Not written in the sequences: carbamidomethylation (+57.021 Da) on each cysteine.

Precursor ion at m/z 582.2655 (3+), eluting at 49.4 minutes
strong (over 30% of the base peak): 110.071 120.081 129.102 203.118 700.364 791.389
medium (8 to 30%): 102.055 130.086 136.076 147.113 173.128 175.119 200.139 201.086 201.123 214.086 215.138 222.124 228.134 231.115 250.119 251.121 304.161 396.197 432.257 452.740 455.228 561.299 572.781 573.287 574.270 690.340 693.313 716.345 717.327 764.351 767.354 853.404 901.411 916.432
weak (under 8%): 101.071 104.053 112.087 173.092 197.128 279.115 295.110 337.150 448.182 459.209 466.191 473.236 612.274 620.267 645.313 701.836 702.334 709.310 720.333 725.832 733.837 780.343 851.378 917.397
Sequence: FM(+15.99)NLANHHAMWNSR
P(correct): 0.70
Alternatives: FMNLANHHAM(+15.99)WNSR (confidence 0.20)
Protein match: Proteasome adapter and scaffold protein ECM29 (ECPAS, Q5VYK3) | Taxon: Homo sapiens | Measured neutral mass: 1743.775 Da
Interpreted peaks for the first candidate: immonium M = 104.05, immonium H = 110.07, immonium R-NH3 = 112.09, immonium F = 120.08, y1+ = 175.12, b2+ = 295.11, y10++ = 612.27, y5+ = 693.31, y12-NH3++ = 717.33, y12++ = 725.83, y6+ = 764.35, y7+ = 901.41

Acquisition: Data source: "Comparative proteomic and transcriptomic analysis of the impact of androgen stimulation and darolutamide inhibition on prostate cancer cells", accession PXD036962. Origin (species): Homo sapiens. VCaP cells lysed in 5% SDS, trypsin digestion (S-trap), high-pH reverse phase fractionation into 6 fractions, 2 h nanoLC-MS/MS on Q Exactive Plus, label-free quantification with MaxQuant. Sample details: strain: VCaP; material: prostate cancer cell line. Protease: trypsin. Note that the data were acquired on Q Exactive Plus with HCD fragmentation.